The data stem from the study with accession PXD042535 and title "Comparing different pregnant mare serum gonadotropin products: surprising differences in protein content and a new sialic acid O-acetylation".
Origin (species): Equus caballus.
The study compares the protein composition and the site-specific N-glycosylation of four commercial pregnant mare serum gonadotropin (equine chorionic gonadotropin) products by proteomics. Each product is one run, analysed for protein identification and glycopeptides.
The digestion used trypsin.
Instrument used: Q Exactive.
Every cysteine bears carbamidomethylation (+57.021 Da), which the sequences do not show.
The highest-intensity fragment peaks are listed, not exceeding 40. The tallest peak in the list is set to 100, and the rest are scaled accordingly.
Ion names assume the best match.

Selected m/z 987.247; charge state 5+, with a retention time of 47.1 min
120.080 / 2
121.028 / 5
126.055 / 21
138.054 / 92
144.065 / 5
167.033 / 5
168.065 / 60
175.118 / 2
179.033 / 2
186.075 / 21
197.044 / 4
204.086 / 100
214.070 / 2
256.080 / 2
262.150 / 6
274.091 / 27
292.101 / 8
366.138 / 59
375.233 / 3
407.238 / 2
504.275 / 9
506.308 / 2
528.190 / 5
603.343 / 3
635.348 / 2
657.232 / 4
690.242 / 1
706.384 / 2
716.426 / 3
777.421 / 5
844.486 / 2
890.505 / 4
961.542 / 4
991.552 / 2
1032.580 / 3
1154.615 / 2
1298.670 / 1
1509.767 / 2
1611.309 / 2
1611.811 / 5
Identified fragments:
  204.086 HexNAc
  138.054 HexNAc fragment
  168.065 HexNAc-2H2O
  366.138 HexHexNAc
  274.091 NeuAc-H2O
  186.075 HexNAc-H2O
  504.275 y4
  292.101 NeuAc
  262.150 y2
  144.065 HexNAc fragment
  1611.811 Y1++ M+1
  528.190 Hex2HexNAc
  777.421 b8
  961.542 b10
  657.232 HexHexNAcNeuAc
  890.505 b9
  603.343 y5
  1032.580 b11
  375.233 y3
  716.426 y6
  991.552 y8
  706.384 b7
  1611.309 Y1++
  175.118 y1
  1509.767 Y0++
  844.486 y7
  407.238 b4
  1154.615 y9
  120.080 imm. F
  506.308 b5
  635.348 b6
  1298.670 y11
First choice: VVHAVEAALAAFNAQNN[Glycan:HexNAc4Hex5NeuAc1]GSYFQLVEISR (fairly high)
Modified residues: an N-glycan of composition HexNAc4Hex5NeuAc1 on N17
Calculated mass: 4931.2129 Da
Bonds covered: 18 of 27
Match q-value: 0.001
Organism: Equus caballus
Residues whose order the peaks leave open: V1-A4, F12-N17, G18-S19